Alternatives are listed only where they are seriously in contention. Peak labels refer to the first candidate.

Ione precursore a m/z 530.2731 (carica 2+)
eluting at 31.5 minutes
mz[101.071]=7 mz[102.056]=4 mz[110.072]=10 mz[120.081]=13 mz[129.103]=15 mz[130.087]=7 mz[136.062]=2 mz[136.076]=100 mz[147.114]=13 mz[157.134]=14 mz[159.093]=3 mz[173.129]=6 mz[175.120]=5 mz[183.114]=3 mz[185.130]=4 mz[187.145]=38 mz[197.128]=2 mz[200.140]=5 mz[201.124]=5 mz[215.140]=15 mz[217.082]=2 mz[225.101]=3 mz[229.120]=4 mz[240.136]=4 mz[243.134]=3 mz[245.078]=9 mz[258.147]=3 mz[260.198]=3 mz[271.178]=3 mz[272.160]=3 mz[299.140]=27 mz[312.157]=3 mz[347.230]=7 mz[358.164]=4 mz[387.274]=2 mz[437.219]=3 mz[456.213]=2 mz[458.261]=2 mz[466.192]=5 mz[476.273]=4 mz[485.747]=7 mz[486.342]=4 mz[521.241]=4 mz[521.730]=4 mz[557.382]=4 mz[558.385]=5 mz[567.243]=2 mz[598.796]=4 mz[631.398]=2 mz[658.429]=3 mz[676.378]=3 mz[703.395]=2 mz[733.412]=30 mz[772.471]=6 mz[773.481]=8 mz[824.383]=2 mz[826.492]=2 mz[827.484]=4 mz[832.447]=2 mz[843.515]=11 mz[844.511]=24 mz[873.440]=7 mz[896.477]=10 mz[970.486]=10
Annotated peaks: 102.056 is immonium E | 129.103 is y1-H2O | 130.087 is y1-NH3 | 136.076 is immonium Y | 147.114 is y1 | 240.136 is internal-GSI-H2O | 258.147 is internal-GSI | 260.198 is y2 | 299.140 is a2 | 347.230 is y3 | 458.261 is y4-H2O | 476.273 is y4 | 733.412 is y7 | 896.477 is y8
Matches: {"YYGSIESIK": "99%"}
Modified residues: none; Calculated monoisotopic mass: 1058.5284 Da; Mass error: +3.0 ppm; Share of listed intensity explained: 43%; Cleavages seen: 6 of 8; From protein: Mitochondrial chaperone TCM62 (TCM62, P38228); Residues: 370-378; Taxon: Saccharomyces cerevisiae

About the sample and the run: The sample is from Saccharomyces cerevisiae. The proteins underwent trypsin digestion. Fragmented using HCD.